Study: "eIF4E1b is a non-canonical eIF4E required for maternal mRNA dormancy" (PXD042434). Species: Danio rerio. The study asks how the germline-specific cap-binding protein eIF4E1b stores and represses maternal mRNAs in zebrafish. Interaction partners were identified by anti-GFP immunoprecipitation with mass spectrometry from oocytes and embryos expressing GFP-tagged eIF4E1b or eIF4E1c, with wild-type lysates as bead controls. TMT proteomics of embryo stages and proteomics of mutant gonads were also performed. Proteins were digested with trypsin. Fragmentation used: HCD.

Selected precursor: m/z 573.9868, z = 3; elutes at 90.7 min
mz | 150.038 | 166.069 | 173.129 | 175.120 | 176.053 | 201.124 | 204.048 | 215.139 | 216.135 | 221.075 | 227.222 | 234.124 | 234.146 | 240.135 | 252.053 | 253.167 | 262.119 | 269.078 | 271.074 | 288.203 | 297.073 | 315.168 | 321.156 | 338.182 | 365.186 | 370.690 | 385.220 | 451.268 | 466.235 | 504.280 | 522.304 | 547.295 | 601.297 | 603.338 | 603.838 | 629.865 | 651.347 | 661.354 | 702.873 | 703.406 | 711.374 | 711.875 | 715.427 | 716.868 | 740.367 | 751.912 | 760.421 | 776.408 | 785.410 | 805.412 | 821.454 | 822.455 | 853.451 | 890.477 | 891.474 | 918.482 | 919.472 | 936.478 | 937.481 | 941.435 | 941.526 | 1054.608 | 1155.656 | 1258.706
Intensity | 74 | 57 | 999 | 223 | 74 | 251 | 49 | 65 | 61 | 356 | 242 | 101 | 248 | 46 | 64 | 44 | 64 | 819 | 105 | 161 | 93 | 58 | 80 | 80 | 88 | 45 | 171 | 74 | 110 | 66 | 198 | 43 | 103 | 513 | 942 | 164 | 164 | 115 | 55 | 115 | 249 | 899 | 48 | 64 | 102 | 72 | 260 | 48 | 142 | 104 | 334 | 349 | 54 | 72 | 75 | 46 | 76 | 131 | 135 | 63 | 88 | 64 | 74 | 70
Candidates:
1) SLNFIARIPEITMSK	0.99
Mods: none
Chemical formula: C77H130N20O22S
Mass error: -0.2 ppm
From protein: Vitellogenin 5 precursor (vtg5, A0A8M1N6R0)
Residues: 1310-1324
Measured neutral mass: 1718.939 Da
Peak assignments: 173.129 -> a2, 201.124 -> b2, 216.135 -> y2-H2O, 234.146 -> y2, 315.168 -> b3, 365.186 -> y3, 466.235 -> y4, 629.865 -> y11^2, 703.406 -> y12^2, 751.912 -> y13-NH3^2, 760.421 -> y13^2, 805.412 -> y7, 1258.706 -> y11